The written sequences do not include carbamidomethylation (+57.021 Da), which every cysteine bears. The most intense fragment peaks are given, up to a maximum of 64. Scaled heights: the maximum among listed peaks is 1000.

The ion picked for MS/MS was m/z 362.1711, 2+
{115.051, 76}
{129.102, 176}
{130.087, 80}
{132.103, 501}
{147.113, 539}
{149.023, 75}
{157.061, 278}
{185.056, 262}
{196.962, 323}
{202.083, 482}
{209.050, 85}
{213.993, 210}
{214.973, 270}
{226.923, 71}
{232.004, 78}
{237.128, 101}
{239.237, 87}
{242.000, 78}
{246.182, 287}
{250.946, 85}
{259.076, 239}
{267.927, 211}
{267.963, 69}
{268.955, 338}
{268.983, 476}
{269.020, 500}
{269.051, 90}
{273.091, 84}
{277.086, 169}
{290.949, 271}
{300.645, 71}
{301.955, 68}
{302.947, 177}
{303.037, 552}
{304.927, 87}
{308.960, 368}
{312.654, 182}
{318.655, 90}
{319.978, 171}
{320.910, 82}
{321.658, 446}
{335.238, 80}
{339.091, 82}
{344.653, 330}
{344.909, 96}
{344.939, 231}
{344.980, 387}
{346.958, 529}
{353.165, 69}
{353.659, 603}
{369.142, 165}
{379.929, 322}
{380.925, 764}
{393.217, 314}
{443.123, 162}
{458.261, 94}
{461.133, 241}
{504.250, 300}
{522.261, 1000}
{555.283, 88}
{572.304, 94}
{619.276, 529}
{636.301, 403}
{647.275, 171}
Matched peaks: 147.113 y1 +K, 246.182 y2 +V, 393.217 y3 +M[Oxidation], 522.261 y4 +E, 636.301 y5 +N, 318.655 y5 2+, 202.083 b2 +SN, 129.102 y1-H2O, 130.087 y1-NH3, 458.261 y4-CH4SO, 504.250 y4-H2O, 572.304 y5-CH4SO, 619.276 y5-NH3, 185.056 b2-NH3, 461.133 b4-NH3, 353.165 precursor-H2O 2+, 353.659 precursor-NH3 2+
Peptide call: SNEM[Oxidation]VK
How sure: 0.99
Modifications: oxidation on M4
Molecular formula: C28H50N8O12S
Monoisotopic mass: 722.3269 Da
Mass error: +1.0 ppm
Backbone bonds with an ion: 5 of 5
Precursor neutral mass: 722.328 Da
Residues the ladder does not order: none

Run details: Organism of origin: Homo sapiens. Protein cleavage by trypsin. Fragmented using HCD.